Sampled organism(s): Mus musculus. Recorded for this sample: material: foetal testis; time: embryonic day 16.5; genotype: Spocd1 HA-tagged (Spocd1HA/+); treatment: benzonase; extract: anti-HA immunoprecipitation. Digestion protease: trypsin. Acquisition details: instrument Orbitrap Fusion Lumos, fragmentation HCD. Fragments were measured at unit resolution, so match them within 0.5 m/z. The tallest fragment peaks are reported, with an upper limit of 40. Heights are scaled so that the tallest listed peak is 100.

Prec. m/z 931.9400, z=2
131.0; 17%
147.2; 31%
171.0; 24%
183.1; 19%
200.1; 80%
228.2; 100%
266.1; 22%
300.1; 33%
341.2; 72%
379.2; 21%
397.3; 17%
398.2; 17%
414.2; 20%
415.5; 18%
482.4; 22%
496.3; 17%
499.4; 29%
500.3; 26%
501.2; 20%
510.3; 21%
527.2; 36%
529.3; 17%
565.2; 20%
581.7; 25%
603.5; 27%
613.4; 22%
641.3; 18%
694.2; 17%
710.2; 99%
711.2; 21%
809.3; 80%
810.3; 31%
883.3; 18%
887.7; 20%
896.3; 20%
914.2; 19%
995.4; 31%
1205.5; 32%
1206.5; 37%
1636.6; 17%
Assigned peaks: 710.2 is y5 | 809.3 is y6 +V | 995.4 is y7 +W | 1205.5 is y9 +PL | 603.5 is y9^2+ | 228.2 is b2 +NL | 341.2 is b3 +L | 398.2 is b4 +G | 527.2 is b5 +E | 510.3 is b5-17 | 641.3 is b6-17 | 200.1 is a2 | 499.4 is a5 | 711.2 is y5 M+1 | 810.3 is y6 M+1
Proposed sequence: NLLGEMPLWVC[+57.0215]QSC[+57.0215]R, probability 99%
PTMs: carbamidomethylation on C11 and carbamidomethylation on C14
Molecular formula: C79H127N23O23S3
Calculated monoisotopic mass: 1861.8637 Da
Explained intensity: 56%
Backbone bonds with an ion: 8 of 14
Protein: Protein FAM193B (Fam193b, Q3U2K0)
Organism: Mus musculus